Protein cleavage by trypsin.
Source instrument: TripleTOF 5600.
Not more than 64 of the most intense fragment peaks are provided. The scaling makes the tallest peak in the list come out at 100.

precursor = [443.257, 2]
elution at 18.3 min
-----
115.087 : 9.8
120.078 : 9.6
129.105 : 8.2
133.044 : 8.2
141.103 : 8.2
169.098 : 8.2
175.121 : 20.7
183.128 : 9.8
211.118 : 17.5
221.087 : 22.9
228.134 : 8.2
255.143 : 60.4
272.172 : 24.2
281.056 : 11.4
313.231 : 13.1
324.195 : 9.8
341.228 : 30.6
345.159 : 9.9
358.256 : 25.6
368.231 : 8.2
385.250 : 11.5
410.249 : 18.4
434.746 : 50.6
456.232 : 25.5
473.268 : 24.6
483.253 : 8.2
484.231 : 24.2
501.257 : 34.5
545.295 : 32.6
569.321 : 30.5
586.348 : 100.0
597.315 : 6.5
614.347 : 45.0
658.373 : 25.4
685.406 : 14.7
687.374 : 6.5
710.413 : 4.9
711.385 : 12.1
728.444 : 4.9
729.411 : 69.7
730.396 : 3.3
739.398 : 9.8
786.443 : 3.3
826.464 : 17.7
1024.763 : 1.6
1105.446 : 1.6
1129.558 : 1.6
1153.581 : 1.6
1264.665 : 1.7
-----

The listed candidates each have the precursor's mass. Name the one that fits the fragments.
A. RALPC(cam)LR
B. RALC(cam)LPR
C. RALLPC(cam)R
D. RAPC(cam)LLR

RALC(cam)LPR, listed as B. Ion types: b and y; matched: 6 for A, 10 for B, 6 for C and 4 for D.

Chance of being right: 99%
Identified fragments:
133.04 → imm. C(cam)
175.12 → y1
211.12 → b2-NH3
255.14 → y2-NH3
272.17 → y2
313.23 → a3
341.23 → b3
345.16 → internal-ALC(cam)
368.23 → y3-NH3
385.25 → y3
434.75 → parent-NH3++
473.27 → a4
483.25 → b4-H2O
484.23 → b4-NH3
501.26 → b4
545.30 → y4
586.35 → a5
597.32 → b5-NH3
614.35 → b5
658.37 → y5
711.39 → b6
729.41 → y6